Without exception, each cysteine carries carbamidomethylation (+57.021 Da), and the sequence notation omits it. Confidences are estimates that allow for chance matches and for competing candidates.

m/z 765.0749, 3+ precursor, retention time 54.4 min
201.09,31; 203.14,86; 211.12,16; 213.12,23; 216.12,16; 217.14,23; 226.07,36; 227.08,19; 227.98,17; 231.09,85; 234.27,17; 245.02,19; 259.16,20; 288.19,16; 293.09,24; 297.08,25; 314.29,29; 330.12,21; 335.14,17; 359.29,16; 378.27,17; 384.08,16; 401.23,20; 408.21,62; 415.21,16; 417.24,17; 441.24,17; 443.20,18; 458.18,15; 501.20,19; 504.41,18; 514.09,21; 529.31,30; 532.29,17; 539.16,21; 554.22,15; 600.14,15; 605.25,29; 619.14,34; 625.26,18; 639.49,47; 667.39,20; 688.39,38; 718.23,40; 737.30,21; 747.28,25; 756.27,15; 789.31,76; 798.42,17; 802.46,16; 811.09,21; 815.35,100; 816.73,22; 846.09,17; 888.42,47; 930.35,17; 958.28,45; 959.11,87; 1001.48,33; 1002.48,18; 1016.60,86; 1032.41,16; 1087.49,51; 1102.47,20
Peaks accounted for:
417.24,y3 +NRK
605.25,y5 +TS
718.23,y6 +I
815.35,y7 +P
408.21,y7²⁺
930.35,y8 +D
1001.48,y9 +A
501.20,y9²⁺
1102.47,y10 +T
625.26,y11²⁺ +F
846.09,y16²⁺
958.28,y18²⁺ +PQ
639.49,y18³⁺
688.39,y19³⁺ +F
231.09,b2 +MV
798.42,y7-NH3
213.12,b2-H2O
203.14,a2
1002.48,y9 iso1
Best hit: MVFPQASGILFTADPITSNRK, secure
Mass error: +4.0 ppm
Share of listed intensity explained: 39%
Protein match: Rifampicin phosphotransferase (rph, O34309)
Protein positions: 184-204
Taxon: Bacillus subtilis

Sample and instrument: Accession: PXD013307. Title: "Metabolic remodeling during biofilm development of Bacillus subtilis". Origin (species): Bacillus subtilis subsp. subtilis NCIB 3610 = ATCC 6051 = DSM 10. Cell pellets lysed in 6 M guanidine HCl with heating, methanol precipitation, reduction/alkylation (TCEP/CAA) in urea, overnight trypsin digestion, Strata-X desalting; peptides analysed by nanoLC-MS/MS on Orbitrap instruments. Sample details: strain: NCIB 3610; material: pellicle biofilm cells; time: 28 h. The protein sample was treated with trypsin for digestion. The experiment used HCD for fragmentation. MS2 resolution: low (0.5 m/z tolerance).